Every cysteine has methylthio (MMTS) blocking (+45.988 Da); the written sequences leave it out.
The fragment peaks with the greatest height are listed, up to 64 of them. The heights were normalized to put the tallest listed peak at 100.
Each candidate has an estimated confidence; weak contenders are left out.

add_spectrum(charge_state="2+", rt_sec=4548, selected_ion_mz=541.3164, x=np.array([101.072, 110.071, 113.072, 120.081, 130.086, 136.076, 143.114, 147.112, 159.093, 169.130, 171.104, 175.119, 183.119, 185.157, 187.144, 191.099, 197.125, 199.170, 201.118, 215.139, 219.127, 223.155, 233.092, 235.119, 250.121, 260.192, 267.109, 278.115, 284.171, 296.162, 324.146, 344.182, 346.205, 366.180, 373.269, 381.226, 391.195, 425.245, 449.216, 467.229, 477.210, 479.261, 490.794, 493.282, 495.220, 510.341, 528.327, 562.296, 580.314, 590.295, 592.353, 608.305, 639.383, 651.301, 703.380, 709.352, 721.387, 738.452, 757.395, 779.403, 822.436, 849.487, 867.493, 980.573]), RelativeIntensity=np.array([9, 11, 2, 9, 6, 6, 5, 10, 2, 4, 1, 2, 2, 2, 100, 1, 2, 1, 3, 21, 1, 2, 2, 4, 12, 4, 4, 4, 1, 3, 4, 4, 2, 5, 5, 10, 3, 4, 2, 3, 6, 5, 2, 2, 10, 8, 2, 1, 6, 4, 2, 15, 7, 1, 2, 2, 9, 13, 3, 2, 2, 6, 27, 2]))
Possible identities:
  TLEVEHLLK (prob. 0.99)
Share of listed intensity explained: 59% | Cleavages seen: 8 of 8 | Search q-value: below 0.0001 | Organism: Gallus gallus | Precursor neutral mass: 1080.618 Da
Annotated peaks:
y1: 147.112
y4: 510.341
y5: 639.383
y6: 738.452
y7: 867.493
y8: 980.573
y8²⁺: 490.794
b2: 215.139
b3: 344.182
b6: 709.352
b7: 822.436
y1-NH3: 130.086
y7-H2O: 849.487
a2: 187.144
internal-EH: 267.109
internal-VEH: 366.180
internal-VEHL: 479.261
internal-EVEH: 495.220
imm(H): 110.071

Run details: The sample was prepared from Gallus gallus. Experimental condition: strain: specific-pathogen-free White Leghorn; material: spleen; time: 4 days post-infection. The enzyme used for digestion was trypsin. Data acquired on Q Exactive.